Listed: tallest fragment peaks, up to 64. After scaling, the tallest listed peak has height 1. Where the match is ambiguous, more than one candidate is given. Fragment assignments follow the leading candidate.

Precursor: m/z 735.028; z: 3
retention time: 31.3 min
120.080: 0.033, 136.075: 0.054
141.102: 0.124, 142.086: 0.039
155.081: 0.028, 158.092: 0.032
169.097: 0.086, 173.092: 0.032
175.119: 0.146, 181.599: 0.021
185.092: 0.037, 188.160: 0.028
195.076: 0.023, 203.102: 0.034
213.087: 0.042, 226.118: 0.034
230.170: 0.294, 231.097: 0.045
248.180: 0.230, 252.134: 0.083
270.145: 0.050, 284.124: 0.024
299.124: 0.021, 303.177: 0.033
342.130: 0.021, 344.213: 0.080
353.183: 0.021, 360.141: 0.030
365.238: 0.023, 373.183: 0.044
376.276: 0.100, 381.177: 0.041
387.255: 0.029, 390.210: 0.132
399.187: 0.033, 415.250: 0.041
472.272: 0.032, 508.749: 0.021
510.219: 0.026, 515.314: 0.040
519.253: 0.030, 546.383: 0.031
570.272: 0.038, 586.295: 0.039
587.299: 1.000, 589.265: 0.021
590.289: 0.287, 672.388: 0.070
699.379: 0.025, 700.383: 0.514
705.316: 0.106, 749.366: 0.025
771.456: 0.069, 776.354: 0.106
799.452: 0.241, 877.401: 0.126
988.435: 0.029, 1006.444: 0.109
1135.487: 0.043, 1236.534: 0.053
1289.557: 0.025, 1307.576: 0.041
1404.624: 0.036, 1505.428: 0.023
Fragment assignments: 141.10 is int. PA-CO | 155.08 is int. AT-H2O | 158.09 is y1-NH3 | 169.10 is int. PA | 173.09 is int. AT | 175.12 is y1 | 203.10 is int. TE-CO | 213.09 is int. TE-H2O | 230.17 is tag ion | 231.10 is int. TE | 252.13 is int. PAT-H2O | 270.15 is int. PAT | 303.18 is y3 | 342.13 is int. TEE-H2O | 344.21 is b1 | 360.14 is int. TEE | 373.18 is y4-NH3 | 387.26 is a2 | 390.21 is y4 | 399.19 is int. PATE | 415.25 is b2 | 472.27 is b3 | 519.25 is y5 | 570.27 is b4-NH3 | 587.30 is b4 | 590.29 is y6 | 672.39 is a5 | 700.38 is b5 | 705.32 is y7 | 771.46 is a6 | 776.35 is y8 | 799.45 is b6 | 877.40 is y9 | 988.44 is y10-H2O | 1006.44 is y10 | 1135.49 is y11 | 1236.53 is y12 | 1289.56 is y13-H2O | 1307.58 is y13 | 1404.62 is y14
Best candidate: [TMT6plex]-NAGDLVPATEETADAESGAR
How sure: 0.99
Other contenders: none found
Mods: a TMT 6/10/11-plex tag on the N-terminus
Chemical formula: C87[13C]4H148N25[15N]O37
Cleavages seen: 18 of 19
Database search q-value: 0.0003
Organism: Rattus norvegicus

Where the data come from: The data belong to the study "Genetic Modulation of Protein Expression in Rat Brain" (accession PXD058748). Species of origin: Rattus norvegicus. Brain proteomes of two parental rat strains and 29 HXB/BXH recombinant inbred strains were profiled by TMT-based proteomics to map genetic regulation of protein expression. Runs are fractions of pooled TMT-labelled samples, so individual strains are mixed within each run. Experimental condition: material: whole brain. Proteins were subjected to digestion with trypsin. Acquisition: HCD on Orbitrap Fusion.